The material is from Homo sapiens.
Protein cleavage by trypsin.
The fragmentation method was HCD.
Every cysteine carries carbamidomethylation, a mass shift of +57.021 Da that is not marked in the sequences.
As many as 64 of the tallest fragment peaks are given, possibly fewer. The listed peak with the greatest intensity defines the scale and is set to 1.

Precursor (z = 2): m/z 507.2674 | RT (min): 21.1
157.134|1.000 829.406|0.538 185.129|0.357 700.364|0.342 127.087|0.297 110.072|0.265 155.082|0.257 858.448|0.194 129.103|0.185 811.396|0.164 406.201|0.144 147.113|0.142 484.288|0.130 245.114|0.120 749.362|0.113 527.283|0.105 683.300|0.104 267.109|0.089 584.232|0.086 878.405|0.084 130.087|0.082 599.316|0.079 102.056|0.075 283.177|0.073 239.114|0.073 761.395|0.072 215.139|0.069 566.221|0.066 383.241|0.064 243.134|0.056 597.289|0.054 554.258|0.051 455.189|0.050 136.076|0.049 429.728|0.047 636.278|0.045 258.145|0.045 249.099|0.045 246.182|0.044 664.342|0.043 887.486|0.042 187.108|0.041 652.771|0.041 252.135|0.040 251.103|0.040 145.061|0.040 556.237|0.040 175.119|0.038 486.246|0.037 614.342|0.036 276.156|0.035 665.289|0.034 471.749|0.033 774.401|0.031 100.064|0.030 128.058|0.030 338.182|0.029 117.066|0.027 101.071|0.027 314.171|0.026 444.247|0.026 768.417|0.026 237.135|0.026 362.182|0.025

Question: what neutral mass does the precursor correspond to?
Evaluating 2 × (m/z − 1.00728) gives 1012.520 Da.

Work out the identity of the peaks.
E immonium: 102.06
H immonium: 110.07
y1-H2O: 129.10
y1-NH3: 130.09
y1: 147.11
a2: 157.13
b2: 185.13
internal LE-CO: 215.14
internal HV: 237.14
internal TH: 239.11
internal LE: 243.13
y2: 246.18
b3: 314.17
internal THV: 338.18
y3: 383.24
y7-H2O 2+: 406.20
internal TN[+0.9840]TH: 455.19
y8 2+: 471.75
y4: 484.29
y5: 599.32
y6: 700.36
y7-H2O: 811.40
y7: 829.41

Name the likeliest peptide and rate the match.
{"ALETN[+0.9840]THVK": "99%"}

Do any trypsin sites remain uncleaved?
Zero.

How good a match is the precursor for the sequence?
The m/z should be 507.2667 in theory, so the error is +1.3 ppm.

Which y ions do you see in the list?
y1, y2, y3, y4, y5, y6, y7 and y8.